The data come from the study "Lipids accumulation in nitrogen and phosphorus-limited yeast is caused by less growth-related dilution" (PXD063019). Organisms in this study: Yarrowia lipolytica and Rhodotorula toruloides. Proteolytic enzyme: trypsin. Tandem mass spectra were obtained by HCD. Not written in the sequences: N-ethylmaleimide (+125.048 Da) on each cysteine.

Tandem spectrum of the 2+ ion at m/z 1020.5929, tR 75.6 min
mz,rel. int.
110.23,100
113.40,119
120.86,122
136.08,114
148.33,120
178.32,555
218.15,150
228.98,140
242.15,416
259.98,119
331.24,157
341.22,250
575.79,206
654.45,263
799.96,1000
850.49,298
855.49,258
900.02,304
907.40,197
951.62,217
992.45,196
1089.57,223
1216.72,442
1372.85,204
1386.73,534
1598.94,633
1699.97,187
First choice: LQVTPEGVHQSPIPLLLAK
Confidence in the match: 99%
Competing matches: none
PTMs: none | Calculated monoisotopic mass: 2039.1779 Da | Share of listed intensity explained: 74% | Bond coverage: 9 of 18 | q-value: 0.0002 | Neutral mass: 2039.171 Da
Ion assignments: {"y2": 218.15, "y3": 331.24, "y6": 654.45, "y9": 951.62, "y11": 1216.72, "y13": 1372.85, "y15": 1598.94, "y15^2": 799.96, "y16": 1699.97, "y16^2": 850.49, "y17^2": 900.02, "b2": 242.15, "b3": 341.22, "b10": 1089.57, "b13": 1386.73, "b16^2": 855.49}